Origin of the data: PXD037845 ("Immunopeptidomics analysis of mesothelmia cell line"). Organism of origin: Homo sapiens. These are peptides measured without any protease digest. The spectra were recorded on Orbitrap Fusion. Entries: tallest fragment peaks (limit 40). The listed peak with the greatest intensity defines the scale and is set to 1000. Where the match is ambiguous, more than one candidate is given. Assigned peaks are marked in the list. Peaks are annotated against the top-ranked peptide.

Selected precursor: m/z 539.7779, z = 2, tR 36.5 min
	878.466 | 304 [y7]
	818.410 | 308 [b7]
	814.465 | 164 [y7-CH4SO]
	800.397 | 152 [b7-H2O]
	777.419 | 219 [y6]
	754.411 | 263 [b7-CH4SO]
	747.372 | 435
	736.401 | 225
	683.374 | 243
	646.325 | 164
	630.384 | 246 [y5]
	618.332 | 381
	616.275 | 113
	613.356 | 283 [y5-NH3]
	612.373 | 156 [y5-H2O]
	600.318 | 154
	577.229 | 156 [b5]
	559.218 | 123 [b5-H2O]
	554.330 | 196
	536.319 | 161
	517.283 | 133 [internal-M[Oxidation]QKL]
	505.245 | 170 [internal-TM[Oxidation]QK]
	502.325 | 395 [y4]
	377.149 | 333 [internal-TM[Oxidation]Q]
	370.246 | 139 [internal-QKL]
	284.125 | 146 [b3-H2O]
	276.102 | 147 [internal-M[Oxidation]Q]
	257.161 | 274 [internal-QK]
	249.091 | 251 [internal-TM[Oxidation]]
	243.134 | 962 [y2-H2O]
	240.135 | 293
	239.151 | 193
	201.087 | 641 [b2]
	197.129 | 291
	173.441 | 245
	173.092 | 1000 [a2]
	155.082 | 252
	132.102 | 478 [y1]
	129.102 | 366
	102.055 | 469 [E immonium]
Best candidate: AETM[Oxidation]QKLEL, 99%
Elemental formula: C45H79N11O17S; Theoretical neutral mass: 1077.5376 Da; Protein: E3 ubiquitin-protein ligase TRIM68 (TRIM68, Q6AZZ1); Precursor neutral mass: 1077.541 Da; Residues whose order the peaks leave open: A1-E2, K6-L7